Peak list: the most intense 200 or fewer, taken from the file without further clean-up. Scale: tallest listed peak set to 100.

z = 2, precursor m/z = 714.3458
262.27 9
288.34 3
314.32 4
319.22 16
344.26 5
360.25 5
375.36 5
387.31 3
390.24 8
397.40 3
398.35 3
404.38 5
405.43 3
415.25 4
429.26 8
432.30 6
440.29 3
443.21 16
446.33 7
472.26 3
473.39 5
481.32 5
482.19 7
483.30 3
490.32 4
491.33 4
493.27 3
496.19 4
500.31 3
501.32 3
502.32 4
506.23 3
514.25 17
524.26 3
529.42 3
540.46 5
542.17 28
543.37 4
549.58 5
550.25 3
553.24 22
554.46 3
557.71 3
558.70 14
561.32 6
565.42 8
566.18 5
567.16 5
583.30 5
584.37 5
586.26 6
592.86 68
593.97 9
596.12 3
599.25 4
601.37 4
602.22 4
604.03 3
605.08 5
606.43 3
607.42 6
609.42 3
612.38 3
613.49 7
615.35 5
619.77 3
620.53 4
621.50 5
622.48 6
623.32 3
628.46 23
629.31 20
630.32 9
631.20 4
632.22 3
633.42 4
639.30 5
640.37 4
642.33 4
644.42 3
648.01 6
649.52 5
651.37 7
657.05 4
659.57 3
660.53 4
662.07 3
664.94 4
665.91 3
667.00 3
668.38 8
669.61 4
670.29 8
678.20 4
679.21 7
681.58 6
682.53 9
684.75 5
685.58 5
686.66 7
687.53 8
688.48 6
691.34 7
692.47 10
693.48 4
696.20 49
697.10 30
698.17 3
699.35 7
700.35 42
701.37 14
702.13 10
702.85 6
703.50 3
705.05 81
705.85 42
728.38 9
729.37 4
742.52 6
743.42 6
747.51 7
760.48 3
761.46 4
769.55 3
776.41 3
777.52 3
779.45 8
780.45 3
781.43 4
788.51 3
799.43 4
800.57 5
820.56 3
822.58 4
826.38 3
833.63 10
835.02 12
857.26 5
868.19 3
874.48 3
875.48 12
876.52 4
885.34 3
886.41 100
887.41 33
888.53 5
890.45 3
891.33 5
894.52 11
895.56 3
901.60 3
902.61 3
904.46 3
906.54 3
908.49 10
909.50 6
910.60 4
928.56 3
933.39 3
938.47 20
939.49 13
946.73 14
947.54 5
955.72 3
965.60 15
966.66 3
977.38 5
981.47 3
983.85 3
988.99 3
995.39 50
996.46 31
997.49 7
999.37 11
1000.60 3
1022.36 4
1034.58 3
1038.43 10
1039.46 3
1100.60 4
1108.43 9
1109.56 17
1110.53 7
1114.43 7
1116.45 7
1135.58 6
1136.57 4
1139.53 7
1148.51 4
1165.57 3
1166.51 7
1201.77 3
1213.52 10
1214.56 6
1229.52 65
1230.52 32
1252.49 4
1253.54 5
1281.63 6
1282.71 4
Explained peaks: 262.27 is y2 | 319.22 is y3 | 390.24 is y4 | 429.26 is b4 | 514.25 is a5 | 524.26 is b5-H2O | 542.17 is b5 | 553.24 is y5 | 700.35 is y6 | 701.37 is y6 iso1 | 705.05 is parent-H2O++ | 728.38 is b6 | 729.37 is b6 iso1 | 875.48 is b7 | 876.52 is b7 iso1 | 886.41 is y7 | 887.41 is y7 iso1 | 981.47 is y8-H2O | 999.37 is y8 | 1038.43 is b8 | 1039.46 is b8 iso1 | 1109.56 is b9 | 1110.53 is b9 iso1 | 1148.51 is b10-H2O | 1166.51 is b10 | 1229.52 is y10 | 1230.52 is y10 iso1 | 1281.63 is b11 | 1282.71 is b11 iso1
Hits:
1. VVDDIWFYAGDK (99%)
Molecular formula: C68H94N14O20
Theoretical neutral mass: 1426.6769 Da
Precursor mass error: +0.1 ppm
Matched intensity: 33%
Backbone bonds with an ion: 9 of 11
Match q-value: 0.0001
Precursor neutral mass: 1426.677 Da

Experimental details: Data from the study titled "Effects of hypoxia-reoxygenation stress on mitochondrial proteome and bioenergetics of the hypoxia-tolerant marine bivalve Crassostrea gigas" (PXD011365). Organism of origin: Magallana gigas. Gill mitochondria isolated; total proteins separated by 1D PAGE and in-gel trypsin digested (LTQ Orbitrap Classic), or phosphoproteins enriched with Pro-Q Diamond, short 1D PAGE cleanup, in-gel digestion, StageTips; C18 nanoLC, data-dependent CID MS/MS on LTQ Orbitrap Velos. The sample: material: gill mitochondria; extract: phosphoprotein-enriched mitochondrial proteins. The digest was prepared with trypsin. MS2 resolution: low (0.5 m/z tolerance).